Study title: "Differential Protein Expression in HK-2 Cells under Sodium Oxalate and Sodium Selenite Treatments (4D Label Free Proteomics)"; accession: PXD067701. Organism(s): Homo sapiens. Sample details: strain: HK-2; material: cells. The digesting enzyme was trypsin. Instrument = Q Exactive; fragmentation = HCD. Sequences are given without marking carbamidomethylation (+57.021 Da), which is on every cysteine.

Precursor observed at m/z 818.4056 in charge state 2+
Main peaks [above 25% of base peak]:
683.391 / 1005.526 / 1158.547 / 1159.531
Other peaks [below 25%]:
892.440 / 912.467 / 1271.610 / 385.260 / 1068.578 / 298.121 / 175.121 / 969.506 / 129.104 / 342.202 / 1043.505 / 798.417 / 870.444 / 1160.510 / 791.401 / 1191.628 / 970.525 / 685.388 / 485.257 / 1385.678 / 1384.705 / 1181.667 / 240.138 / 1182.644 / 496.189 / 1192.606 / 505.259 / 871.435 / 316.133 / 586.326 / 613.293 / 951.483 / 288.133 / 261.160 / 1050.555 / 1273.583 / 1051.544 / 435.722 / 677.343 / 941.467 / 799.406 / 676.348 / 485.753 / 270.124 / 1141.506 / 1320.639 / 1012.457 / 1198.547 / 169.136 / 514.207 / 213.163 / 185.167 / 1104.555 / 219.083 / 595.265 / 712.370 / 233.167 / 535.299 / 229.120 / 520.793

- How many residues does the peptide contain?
  Residue count: 14.

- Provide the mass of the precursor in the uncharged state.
  1634.797 Da, where the mass equals 2 times (m/z − 1.00728).

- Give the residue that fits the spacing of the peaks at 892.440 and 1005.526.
  The match is leucine or isoleucine (L/I): gap 113.086, residue mass 113.084.

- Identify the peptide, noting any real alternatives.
  EWESVLTNTAGCLR 0.99

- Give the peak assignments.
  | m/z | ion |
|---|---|
| 175.121 | y(1) |
| 505.259 | y(4) |
| 677.343 | y(6) |
| 892.440 | y(8) |
| 1005.526 | y(9) |
| 1191.628 | y(11) |
| 316.133 | b(2) |
| 298.121 | b(2)-H2O |

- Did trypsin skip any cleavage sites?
  No site was missed.

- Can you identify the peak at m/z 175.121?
  The peak at m/z 175.121 belongs to y(1), i.e. the last residue (R), charge 1+.

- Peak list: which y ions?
  y1, y4, y6, y8, y9 and y11.